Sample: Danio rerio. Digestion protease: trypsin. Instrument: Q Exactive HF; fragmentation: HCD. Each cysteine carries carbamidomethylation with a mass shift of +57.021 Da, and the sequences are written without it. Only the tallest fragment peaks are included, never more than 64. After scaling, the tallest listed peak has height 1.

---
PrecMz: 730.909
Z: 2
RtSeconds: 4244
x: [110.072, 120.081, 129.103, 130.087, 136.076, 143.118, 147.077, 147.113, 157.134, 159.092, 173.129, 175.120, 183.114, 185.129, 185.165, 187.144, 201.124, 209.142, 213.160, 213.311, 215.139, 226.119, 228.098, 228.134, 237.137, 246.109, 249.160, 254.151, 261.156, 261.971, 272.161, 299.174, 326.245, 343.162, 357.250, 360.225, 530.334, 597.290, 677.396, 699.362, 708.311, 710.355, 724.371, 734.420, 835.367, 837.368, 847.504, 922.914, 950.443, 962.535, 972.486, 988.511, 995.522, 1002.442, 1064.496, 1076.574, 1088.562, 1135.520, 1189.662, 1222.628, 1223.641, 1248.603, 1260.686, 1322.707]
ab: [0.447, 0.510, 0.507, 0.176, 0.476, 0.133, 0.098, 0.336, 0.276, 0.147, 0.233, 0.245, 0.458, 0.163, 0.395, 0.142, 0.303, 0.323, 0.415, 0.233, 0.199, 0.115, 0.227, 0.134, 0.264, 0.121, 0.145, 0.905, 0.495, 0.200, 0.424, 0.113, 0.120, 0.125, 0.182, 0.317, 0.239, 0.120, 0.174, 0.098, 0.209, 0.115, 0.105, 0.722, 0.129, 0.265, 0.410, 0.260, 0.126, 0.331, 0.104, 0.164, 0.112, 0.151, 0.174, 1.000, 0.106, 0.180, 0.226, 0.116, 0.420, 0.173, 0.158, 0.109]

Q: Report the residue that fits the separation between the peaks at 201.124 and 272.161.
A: A difference of 71.037 is observed; it matches alanine (A), residue mass 71.037.

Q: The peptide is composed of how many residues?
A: Peptide length = 14 residues.

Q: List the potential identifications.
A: {"LSAINDLGFGIVNK": 0.99}

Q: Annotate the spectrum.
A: 120.081 imm F, 129.103 y1-H2O, 130.087 y1-NH3, 147.113 y1, 157.134 internal AI-CO, 173.129 a2, 183.114 b2-H2O, 185.129 internal AI, 185.165 internal IV-CO, 201.124 b2, 213.160 internal IV, 228.134 internal IN, 254.151 b3-H2O, 261.156 y2, 272.161 b3, 299.174 internal AIN, 343.162 internal IND, 360.225 y3, 530.334 y5, 597.290 b6-NH3, 677.396 y6, 734.420 y7, 847.504 y8, 962.535 y9, 988.511 b10, 1076.574 y10, 1189.662 y11, 1260.686 y12

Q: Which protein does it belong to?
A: Uncharacterized protein isoform X1 (fi17d03, A0A8M2BG04), residues 324 to 337 (not unique: other genes encoding it, 1).